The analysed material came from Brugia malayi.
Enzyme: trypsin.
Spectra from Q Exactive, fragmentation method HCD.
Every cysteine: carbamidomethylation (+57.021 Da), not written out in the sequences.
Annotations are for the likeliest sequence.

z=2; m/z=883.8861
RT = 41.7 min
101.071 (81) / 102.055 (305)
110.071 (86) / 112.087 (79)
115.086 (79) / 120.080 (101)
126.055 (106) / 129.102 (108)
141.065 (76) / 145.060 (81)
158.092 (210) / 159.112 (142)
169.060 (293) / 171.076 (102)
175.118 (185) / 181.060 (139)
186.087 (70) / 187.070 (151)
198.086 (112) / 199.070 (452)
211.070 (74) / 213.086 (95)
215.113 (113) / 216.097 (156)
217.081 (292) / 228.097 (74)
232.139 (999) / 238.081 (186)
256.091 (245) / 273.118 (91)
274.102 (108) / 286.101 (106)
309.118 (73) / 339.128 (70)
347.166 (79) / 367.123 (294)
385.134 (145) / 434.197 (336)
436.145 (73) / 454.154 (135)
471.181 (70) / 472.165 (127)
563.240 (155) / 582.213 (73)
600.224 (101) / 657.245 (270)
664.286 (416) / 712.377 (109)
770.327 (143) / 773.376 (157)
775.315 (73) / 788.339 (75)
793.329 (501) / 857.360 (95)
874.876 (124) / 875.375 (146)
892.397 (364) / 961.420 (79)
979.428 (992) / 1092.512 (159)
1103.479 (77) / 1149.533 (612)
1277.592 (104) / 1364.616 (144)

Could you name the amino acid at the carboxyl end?
Arginine, i.e. R.

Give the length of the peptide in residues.
17 amino acid residues.

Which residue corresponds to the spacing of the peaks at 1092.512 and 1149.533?
The observed gap, 57.021, agrees with the residue mass of glycine (G), 57.021.

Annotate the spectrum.
175.118: y1 +R, 232.139: y2 +G, 347.166: y3 +D, 434.197: y4 +S, 563.240: y5 +E, 664.286: y6 +T, 793.329: y7 +E, 892.397: y8 +V, 979.428: y9 +S, 1092.512: y10 +L, 1149.533: y11 +G, 1277.592: y12 +Q, 1364.616: y13 +S, 187.070: b2 +EG, 274.102: b3 +S, 788.339: b8, 875.375: b9 +S, 1103.479: b11 +VE, 158.092: y1-NH3, 215.113: y2-NH3, 775.315: y7-H2O, 961.420: y9-H2O, 169.060: b2-H2O, 256.091: b3-H2O, 385.134: b4-H2O, 472.165: b5-H2O, 600.224: b6-H2O, 657.245: b7-H2O, 770.327: b8-H2O, 857.360: b9-H2O, 102.055: a1, 874.876: precursor-H2O^2+, 145.060: int GS, 186.087: int QG, 198.086: int SQ-H2O, 199.070: int SE-H2O, 216.097: int SQ, 217.081: int SE, 273.118: int SQG, 101.071: Q immonium, 112.087: R-NH3 immonium

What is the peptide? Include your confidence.
EGSESQGLSVETESDGR [99%]

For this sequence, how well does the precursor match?
Since the calculated m/z is 883.8874, the error works out to -1.5 ppm.